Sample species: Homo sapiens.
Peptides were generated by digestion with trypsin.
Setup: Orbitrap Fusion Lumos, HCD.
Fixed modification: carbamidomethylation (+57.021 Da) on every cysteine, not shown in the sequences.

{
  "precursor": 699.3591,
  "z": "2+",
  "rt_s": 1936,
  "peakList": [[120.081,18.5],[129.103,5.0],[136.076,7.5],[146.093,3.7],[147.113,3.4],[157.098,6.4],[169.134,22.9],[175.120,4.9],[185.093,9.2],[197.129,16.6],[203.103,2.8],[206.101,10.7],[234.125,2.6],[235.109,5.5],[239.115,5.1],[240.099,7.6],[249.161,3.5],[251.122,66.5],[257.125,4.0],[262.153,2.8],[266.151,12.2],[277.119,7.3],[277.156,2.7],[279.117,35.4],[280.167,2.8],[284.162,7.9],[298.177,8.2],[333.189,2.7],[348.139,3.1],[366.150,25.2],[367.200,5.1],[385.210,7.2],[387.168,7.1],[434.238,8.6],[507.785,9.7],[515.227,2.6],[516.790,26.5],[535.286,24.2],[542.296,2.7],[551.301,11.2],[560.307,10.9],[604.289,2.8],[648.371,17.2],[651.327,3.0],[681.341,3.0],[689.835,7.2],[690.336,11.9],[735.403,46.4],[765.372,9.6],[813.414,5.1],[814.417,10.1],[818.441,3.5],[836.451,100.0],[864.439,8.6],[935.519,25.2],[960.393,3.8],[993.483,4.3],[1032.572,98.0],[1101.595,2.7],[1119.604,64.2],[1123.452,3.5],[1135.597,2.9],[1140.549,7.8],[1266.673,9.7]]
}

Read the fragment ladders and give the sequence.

The neutral mass calculated from the precursor m/z 699.3591 and charge 2+ is 1396.704 Da.

y series from the C-terminal end, starting value H2O + H+ (19.018):
y1 175.120: +156.102 = R
y2 262.153: +87.033 = S
y3 333.189: +71.036 = A
y4 434.238: +101.049 = T
y5 535.286: +101.048 = T
y6 648.371: +113.085 = L/I
y7 735.403: +87.032 = S
y8 836.451: +101.048 = T
y9 935.519: +99.068 = V
y10 1032.572: +97.053 = P
y11 1119.604: +87.032 = S
y12 1266.673: +147.069 = F
From the final y ion to the whole peptide (MH+): 131.04 = M

b ions in order from the N-terminus, measured from a proton (1.007):
b2 279.117: +278.110 = a gap that fits D + Y, or F + M (order open)
b3 366.150: +87.033 = S

The matching peptide is MFSPVTSLTTASR; 1396.702 Da is its calculated mass. The masses do not tell L from I, so that choice is not read from the ladders.

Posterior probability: 99%
Matched peaks:
mz,ion
120.081,F immonium
157.098,internal SP-CO
169.134,internal PV-CO
175.120,y1
185.093,internal SP
197.129,internal PV
203.103,internal TT
235.109,internal FS
251.122,a2
262.153,y2
266.151,internal SPV-H2O
279.117,b2
280.167,internal PVT-H2O
284.162,internal SPV
298.177,internal PVT
333.189,y3
348.139,b3-H2O
366.150,b3
385.210,internal SPVT
434.238,y4
507.785,y10-H2O++
516.790,y10++
535.286,y5
551.301,y11-H2O++
560.307,y11++
648.371,y6
735.403,y7
818.441,y8-H2O
836.451,y8
935.519,y9
1032.572,y10
1101.595,y11-H2O
1119.604,y11
1266.673,y12